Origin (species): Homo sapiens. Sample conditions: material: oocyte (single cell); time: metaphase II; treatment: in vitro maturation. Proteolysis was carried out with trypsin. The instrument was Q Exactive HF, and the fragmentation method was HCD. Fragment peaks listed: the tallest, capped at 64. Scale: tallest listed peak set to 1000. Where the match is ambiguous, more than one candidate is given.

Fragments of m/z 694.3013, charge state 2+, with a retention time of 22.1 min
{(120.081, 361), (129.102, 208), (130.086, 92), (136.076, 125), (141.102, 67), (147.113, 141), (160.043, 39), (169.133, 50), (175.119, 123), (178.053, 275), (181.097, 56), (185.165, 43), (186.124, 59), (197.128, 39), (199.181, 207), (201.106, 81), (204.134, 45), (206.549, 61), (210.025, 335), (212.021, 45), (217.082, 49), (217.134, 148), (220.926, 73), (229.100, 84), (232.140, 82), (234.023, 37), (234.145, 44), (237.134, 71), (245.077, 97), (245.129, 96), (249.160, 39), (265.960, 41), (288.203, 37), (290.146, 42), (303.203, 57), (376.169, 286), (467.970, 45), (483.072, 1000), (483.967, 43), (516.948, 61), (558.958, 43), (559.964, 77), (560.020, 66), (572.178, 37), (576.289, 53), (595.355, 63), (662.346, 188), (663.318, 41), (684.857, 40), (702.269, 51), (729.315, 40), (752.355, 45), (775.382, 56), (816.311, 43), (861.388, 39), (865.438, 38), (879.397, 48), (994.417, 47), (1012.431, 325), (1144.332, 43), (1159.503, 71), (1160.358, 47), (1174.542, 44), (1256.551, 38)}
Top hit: MPFPVNHGASSED
Posterior probability: 80%
Precursor neutral mass: 1386.588 Da
Fragment matches:
{(120.081, 361) <F immonium>, (129.102, 208) <unknown>, (130.086, 92) <unknown>, (136.076, 125) <unknown>, (141.102, 67) <unknown>, (147.113, 141) <unknown>, (160.043, 39) <unknown>, (169.133, 50) <unknown>, (175.119, 123) <unknown>, (178.053, 275) <unknown>, (181.097, 56) <unknown>, (185.165, 43) <unknown>, (186.124, 59) <unknown>, (197.128, 39) <unknown>, (199.181, 207) <unknown>, (201.106, 81) <a2+>, (204.134, 45) <unknown>, (206.549, 61) <unknown>, (210.025, 335) <unknown>, (212.021, 45) <unknown>, (217.082, 49) <unknown>, (217.134, 148) <unknown>, (220.926, 73) <unknown>, (229.100, 84) <b2+>, (232.140, 82) <unknown>, (234.023, 37) <unknown>, (234.145, 44) <unknown>, (237.134, 71) <unknown>, (245.077, 97) <y2-H2O+>, (245.129, 96) <unknown>, (249.160, 39) <unknown>, (265.960, 41) <unknown>, (288.203, 37) <unknown>, (290.146, 42) <unknown>, (303.203, 57) <unknown>, (376.169, 286) <b3+>, (467.970, 45) <unknown>, (483.072, 1000) <unknown>, (483.967, 43) <unknown>, (516.948, 61) <unknown>, (558.958, 43) <unknown>, (559.964, 77) <unknown>, (560.020, 66) <unknown>, (572.178, 37) <unknown>, (576.289, 53) <internal PVNHGA>, (595.355, 63) <unknown>, (662.346, 188) <unknown>, (663.318, 41) <unknown>, (684.857, 40) <unknown>, (702.269, 51) <y7+>, (729.315, 40) <unknown>, (752.355, 45) <unknown>, (775.382, 56) <unknown>, (816.311, 43) <y8+>, (861.388, 39) <unknown>, (865.438, 38) <unknown>, (879.397, 48) <unknown>, (994.417, 47) <y10-H2O+>, (1012.431, 325) <y10+>, (1144.332, 43) <unknown>, (1159.503, 71) <y11+>, (1160.358, 47) <unknown>, (1174.542, 44) <unknown>, (1256.551, 38) <y12+>}